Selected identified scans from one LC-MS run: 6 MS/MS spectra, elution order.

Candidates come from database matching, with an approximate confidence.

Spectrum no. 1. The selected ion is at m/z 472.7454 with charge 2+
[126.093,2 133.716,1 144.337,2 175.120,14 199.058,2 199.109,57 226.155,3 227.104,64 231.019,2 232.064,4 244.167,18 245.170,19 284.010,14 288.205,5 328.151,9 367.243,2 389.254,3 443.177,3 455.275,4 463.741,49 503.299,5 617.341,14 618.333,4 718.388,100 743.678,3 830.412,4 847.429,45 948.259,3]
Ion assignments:
| m/z | ion |
|---|---|
| 175.120 | y1 |
| 288.205 | y2 |
| 389.254 | y3 |
| 503.299 | y4 |
| 617.341 | y5 |
| 718.388 | y6 |
| 847.429 | y7 |
| 227.104 | b2 |
| 328.151 | b3 |
| 830.412 | y7-NH3 |
| 199.109 | a2 |
| 463.741 | precursor-H2O^2+ |
Match: PETNNTIR - 99%
Monoisotopic mass: 943.4723 Da
Backbone bonds with an ion: 7 of 7
From protein: Pre-mRNA-processing factor 39 (PRPF39, Q86UA1)
Residues the ladder does not order: none

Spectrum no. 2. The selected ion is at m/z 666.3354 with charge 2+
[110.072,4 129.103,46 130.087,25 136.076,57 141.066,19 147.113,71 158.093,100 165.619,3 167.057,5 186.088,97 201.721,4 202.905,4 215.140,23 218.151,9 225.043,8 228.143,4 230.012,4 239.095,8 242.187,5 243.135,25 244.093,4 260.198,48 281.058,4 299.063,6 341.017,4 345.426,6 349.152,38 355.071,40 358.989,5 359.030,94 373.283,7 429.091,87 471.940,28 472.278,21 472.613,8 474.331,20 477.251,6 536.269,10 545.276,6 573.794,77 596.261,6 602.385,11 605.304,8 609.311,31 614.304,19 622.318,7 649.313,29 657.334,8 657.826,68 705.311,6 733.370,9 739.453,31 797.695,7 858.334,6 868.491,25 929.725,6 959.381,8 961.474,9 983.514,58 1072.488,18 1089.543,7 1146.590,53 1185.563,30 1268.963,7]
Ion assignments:
| m/z | ion |
|---|---|
| 147.113 | y1 |
| 260.198 | y2 |
| 373.283 | y3 |
| 474.331 | y4 |
| 602.385 | y5 |
| 739.453 | y6 |
| 868.491 | y7 |
| 983.514 | y8 |
| 1146.590 | y9 |
| 573.794 | y9^2+ |
| 609.311 | y10^2+ |
| 186.088 | b2 |
| 349.152 | b3 |
| 858.334 | b7 |
| 959.381 | b8 |
| 1072.488 | b9 |
| 1185.563 | b10 |
| 129.103 | y1-H2O |
| 130.087 | y1-NH3 |
| 242.187 | y2-H2O |
| 158.093 | a2 |
| 657.334 | precursor-H2O^2+ |
| 657.826 | precursor-NH3^2+ |
| 215.140 | int(TL) |
| 110.072 | imm(H) |
| 136.076 | imm(Y) |
Match: NAYDEHQTLLK - 99%
Monoisotopic mass: 1330.6517 Da
Backbone bonds with an ion: 10 of 10
From protein: Pre-mRNA-processing factor 39 (PRPF39, Q86UA1)
Residues the ladder does not order: none

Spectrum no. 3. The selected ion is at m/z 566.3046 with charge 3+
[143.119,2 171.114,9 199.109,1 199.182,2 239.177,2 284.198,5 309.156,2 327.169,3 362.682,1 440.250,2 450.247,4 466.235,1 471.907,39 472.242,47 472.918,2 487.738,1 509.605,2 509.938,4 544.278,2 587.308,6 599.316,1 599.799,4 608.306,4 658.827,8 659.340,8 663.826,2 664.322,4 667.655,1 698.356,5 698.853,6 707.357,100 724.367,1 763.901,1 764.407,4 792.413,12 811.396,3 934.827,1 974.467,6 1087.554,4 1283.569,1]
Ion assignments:
| m/z | ion |
|---|---|
| 450.247 | y3 |
| 587.308 | y4 |
| 724.367 | y5 |
| 362.682 | y5^2+ |
| 811.396 | y6 |
| 974.467 | y7 |
| 487.738 | y7^2+ |
| 1087.554 | y8 |
| 544.278 | y8^2+ |
| 608.306 | y9^2+ |
| 658.827 | y10^2+ |
| 707.357 | y11^2+ |
| 471.907 | y11^3+ |
| 763.901 | y12^2+ |
| 509.605 | y12^3+ |
| 792.413 | y13^2+ |
| 171.114 | b2 |
| 284.198 | b3 |
| 599.799 | y9-NH3^2+ |
| 698.356 | y11-H2O^2+ |
| 698.853 | y11-NH3^2+ |
| 143.119 | a2 |
| 199.109 | int(PT) |
| 309.156 | int(PTQ-H2O) |
| 327.169 | int(PTQ) |
| 440.250 | int(IPTQ) |
| 472.242 | y11^3+ 13C |
Match: LGIPTQLYSHHFQR - 99%
Monoisotopic mass: 1695.8845 Da
Backbone bonds with an ion: 11 of 13
From protein: Pre-mRNA-processing factor 39 (PRPF39, Q86UA1)
Residues the ladder does not order: F12-R14

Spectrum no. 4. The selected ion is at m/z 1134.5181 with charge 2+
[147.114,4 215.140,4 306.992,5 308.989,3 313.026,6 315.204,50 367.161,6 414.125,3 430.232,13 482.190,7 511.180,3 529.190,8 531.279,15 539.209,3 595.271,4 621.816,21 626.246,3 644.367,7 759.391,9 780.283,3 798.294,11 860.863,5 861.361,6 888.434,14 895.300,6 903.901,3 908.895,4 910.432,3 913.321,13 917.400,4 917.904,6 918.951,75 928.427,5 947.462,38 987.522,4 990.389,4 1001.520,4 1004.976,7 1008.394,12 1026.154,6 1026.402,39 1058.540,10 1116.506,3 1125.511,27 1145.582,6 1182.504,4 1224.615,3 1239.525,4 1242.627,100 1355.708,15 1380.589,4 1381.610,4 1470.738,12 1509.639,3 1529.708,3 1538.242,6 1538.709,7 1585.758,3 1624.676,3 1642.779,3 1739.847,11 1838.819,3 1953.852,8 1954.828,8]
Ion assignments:
| m/z | ion |
|---|---|
| 147.114 | y1 |
| 315.204 | y3 |
| 430.232 | y4 |
| 531.279 | y5 |
| 644.367 | y6 |
| 759.391 | y7 |
| 888.434 | y8 |
| 1001.520 | y9 |
| 1058.540 | y10 |
| 1145.582 | y11 |
| 1242.627 | y12 |
| 621.816 | y12^2+ |
| 1355.708 | y13 |
| 1470.738 | y14 |
| 1585.758 | y15 |
| 1642.779 | y16 |
| 1739.847 | y17 |
| 918.951 | y18^2+ |
| 947.462 | y19^2+ |
| 1004.976 | y20^2+ |
| 529.190 | b6 |
| 626.246 | b7 |
| 798.294 | b9 |
| 913.321 | b10 |
| 1026.402 | b11 |
| 1380.589 | b15 |
| 1509.639 | b16 |
| 1624.676 | b17 |
| 1838.819 | b19 |
| 1953.852 | b20 |
| 1224.615 | y12-H2O |
| 910.432 | y18-NH3^2+ |
| 414.125 | b5-H2O |
| 511.180 | b6-H2O |
| 780.283 | b9-H2O |
| 895.300 | b10-H2O |
| 1008.394 | b11-H2O |
| 1125.511 | precursor-H2O^2+ |
| 215.140 | int(IT) |
| 367.161 | int(DGPP) |
| 482.190 | int(PPGDD) |
| 595.271 | int(PPGDDL) |
Match: SGDDGPPGDDLPSGIEDITDPAK - 99%
Monoisotopic mass: 2267.0077 Da
Backbone bonds with an ion: 19 of 22
From protein: Pre-mRNA-processing factor 39 (PRPF39, Q86UA1)
Residues the ladder does not order: S1-D3, P21-A22

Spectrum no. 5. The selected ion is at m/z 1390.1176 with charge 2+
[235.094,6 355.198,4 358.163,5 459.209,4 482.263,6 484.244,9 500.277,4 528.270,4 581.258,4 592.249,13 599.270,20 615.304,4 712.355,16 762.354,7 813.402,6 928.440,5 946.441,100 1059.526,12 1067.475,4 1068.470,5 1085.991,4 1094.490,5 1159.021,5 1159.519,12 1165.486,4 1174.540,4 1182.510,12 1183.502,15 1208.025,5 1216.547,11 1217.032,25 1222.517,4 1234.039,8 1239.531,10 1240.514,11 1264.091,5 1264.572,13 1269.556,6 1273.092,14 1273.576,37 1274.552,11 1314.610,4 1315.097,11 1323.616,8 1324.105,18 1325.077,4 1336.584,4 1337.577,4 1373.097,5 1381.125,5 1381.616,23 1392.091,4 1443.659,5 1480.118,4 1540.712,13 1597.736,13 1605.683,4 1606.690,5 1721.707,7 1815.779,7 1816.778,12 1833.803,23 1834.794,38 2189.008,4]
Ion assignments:
| m/z | ion |
|---|---|
| 235.094 | y2 |
| 592.249 | y5 |
| 762.354 | y7 |
| 946.441 | y9 |
| 1059.526 | y10 |
| 1174.540 | y11 |
| 1443.659 | y14 |
| 1540.712 | y15 |
| 1597.736 | y16 |
| 500.277 | b5 |
| 1067.475 | b11 |
| 1182.510 | b12 |
| 1239.531 | b13 |
| 1336.584 | b14 |
| 1605.683 | b17 |
| 1833.803 | b19 |
| 1094.490 | b23^2+ |
| 1159.021 | b24^2+ |
| 1216.547 | b25^2+ |
| 1273.092 | b26^2+ |
| 1323.616 | b27^2+ |
| 928.440 | y9-H2O |
| 482.263 | b5-H2O |
| 1165.486 | b12-NH3 |
| 1222.517 | b13-NH3 |
| 1815.779 | b19-H2O |
| 1816.778 | b19-NH3 |
| 1085.991 | b23-NH3^2+ |
| 1208.025 | b25-NH3^2+ |
| 1264.572 | b26-NH3^2+ |
| 1314.610 | b27-H2O^2+ |
| 1315.097 | b27-NH3^2+ |
| 1381.125 | precursor-H2O^2+ |
| 1381.616 | precursor-NH3^2+ |
| 355.198 | int(LPSG) |
| 358.163 | int(IED) |
| 459.209 | int(EDIT) |
| 484.244 | int(PSGIE) |
| 599.270 | int(PSGIED) |
| 1068.470 | b11 13C |
| 1159.519 | b24^2+ 13C |
| 1183.502 | b12 13C |
| 1337.577 | b14 13C |
| 1606.690 | b17 13C |
| 1834.794 | b19 13C |
Match: ELASVNGHSGDDGPPGDDLPSGIEDITD - 99%
Monoisotopic mass: 2778.2104 Da
Backbone bonds with an ion: 14 of 27
From protein: Pre-mRNA-processing factor 39 (PRPF39, Q86UA1)
Residues the ladder does not order: E1-V5, N6-D11, P15-D17, P20-S21, G22-I23

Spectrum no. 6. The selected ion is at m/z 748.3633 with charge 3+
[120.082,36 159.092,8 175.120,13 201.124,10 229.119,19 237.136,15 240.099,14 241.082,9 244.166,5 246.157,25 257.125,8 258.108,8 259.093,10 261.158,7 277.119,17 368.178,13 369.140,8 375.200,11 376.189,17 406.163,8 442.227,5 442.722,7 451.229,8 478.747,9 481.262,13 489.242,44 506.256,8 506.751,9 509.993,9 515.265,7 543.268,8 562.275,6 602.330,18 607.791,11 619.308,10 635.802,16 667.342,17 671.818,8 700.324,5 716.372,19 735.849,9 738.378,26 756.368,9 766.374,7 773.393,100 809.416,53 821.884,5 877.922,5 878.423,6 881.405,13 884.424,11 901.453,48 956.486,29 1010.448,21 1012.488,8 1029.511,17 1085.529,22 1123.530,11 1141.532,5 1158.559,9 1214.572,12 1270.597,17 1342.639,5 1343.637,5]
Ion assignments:
| m/z | ion |
|---|---|
| 175.120 | y1 |
| 246.157 | y2 |
| 375.200 | y3 |
| 489.242 | y4 |
| 602.330 | y5 |
| 716.372 | y6 |
| 773.393 | y7 |
| 901.453 | y8 |
| 451.229 | y8^2+ |
| 1029.511 | y9 |
| 1158.559 | y10 |
| 237.136 | b2 |
| 368.178 | b3 |
| 481.262 | b4 |
| 667.342 | b5 |
| 738.378 | b6 |
| 809.416 | b7 |
| 956.486 | b8 |
| 478.747 | b8^2+ |
| 1085.529 | b9 |
| 543.268 | b9^2+ |
| 1214.572 | b10 |
| 607.791 | b10^2+ |
| 1342.639 | b11 |
| 671.818 | b11^2+ |
| 735.849 | b12^2+ |
| 877.922 | b15^2+ |
| 756.368 | y7-NH3 |
| 884.424 | y8-NH3 |
| 442.227 | y8-H2O^2+ |
| 1012.488 | y9-NH3 |
| 506.256 | y9-H2O^2+ |
| 506.751 | y9-NH3^2+ |
| 1141.532 | y10-NH3 |
| 240.099 | int(EQ-H2O) |
| 241.082 | int(EE-H2O) |
| 257.125 | int(QQ) |
| 258.108 | int(EQ) |
| 259.093 | int(EE) |
| 277.119 | int(FE) |
| 406.163 | int(FEE) |
| 120.082 | imm(F) |
| 159.092 | imm(W) |
| 878.423 | b15^2+ 13C |
| 1343.637 | b11 13C |
Match: VHMLWAAFEEQQGNINEAR - 99%
Monoisotopic mass: 2242.0589 Da
Backbone bonds with an ion: 17 of 18
From protein: Pre-mRNA-processing factor 39 (PRPF39, Q86UA1)
Residues the ladder does not order: V1-H2

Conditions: The sample is from Homo sapiens. The data were collected using HCD fragmentation.